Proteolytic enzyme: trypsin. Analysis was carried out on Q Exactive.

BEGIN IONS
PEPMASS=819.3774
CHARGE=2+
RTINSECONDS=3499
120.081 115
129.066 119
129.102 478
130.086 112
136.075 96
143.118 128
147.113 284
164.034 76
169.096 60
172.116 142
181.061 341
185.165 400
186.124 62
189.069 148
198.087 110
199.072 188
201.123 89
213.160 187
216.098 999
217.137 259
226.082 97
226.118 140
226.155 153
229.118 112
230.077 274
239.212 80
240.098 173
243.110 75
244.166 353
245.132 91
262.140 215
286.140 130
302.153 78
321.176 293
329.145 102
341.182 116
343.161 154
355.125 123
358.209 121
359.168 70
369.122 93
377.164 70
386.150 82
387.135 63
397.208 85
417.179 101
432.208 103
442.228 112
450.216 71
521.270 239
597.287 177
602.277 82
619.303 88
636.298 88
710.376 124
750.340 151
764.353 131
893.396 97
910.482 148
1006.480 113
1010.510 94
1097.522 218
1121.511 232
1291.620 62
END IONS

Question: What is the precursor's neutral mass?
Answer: 1636.740 Da, obtained as 2 × (m/z − 1.00728).

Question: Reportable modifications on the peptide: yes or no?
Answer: No, none.

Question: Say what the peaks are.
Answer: 147.11 y1+, 244.17 y2+, 358.21 y3+, 521.27 y4+, 636.30 y5+, 764.35 y6+, 893.40 y7+, 1006.48 y8+, 1121.51 y9+, 1291.62 y11+, 216.10 b2+, 129.10 y1-H2O+, 130.09 y1-NH3+, 226.16 y2-H2O+, 341.18 y3-NH3+, 198.09 b2-H2O+, 199.07 b2-NH3+, 386.15 b4-H2O+, 387.14 b4-NH3+, 286.14 GID internal, 302.15 MGI internal, 417.18 MGID internal, 136.08 Imm-Y

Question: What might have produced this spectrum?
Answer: SQMGIDIEQDYNPK - 0.99
Probable co-eluting peptide: VLDNVSFIMNKDDK, charge 2, m/z 819.41; its peaks: 213.16 b2+, 262.14 y2+, 377.16 y3+, 442.23 b4+, 619.30 y5+, 750.34 y6+, 1097.52 y9+